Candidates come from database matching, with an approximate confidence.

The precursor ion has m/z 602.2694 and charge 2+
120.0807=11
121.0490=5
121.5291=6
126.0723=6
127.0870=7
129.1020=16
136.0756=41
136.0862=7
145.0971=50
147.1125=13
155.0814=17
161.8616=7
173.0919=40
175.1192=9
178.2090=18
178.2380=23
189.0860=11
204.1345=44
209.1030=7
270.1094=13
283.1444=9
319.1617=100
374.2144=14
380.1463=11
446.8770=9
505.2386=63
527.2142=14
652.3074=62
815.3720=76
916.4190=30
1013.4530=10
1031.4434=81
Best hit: ATDTYFWN[Deamidated]GK
Match probability: 0.99
Molecular formula: C56H74N12O18
Precursor error: -0.1 ppm
Cleavages seen: 8 of 9
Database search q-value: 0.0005
Precursor neutral mass: 1202.524 Da
Residues whose order the peaks leave open: A1-T2
Ion assignments:
- immonium F, 120.0807
- y1-18, 129.1020
- immonium Y, 136.0756
- a2, 145.0971
- y1, 147.1125
- b2-18, 155.0814
- b2, 173.0919
- y2, 204.1345
- b3-18, 270.1094
- y3, 319.1617
- internal DTY, 380.1463
- y4, 505.2386
- internal DTYF, 527.2142
- y5, 652.3074
- y6, 815.3720
- y7, 916.4190
- y8, 1031.4434

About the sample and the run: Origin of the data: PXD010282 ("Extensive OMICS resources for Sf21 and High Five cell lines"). Species listed for the study: Spodoptera frugiperda and Trichoplusia ni. The sample: strain: High Five; material: cells; extract: tryptic peptides, high pH reversed-phase prefractionated; method: MaxQuant Andromeda peak list, HCD FTMS. Digestion: trypsin. Multiply charged fragments may be listed at their singly charged m/z, since the data were charge-deconvoluted.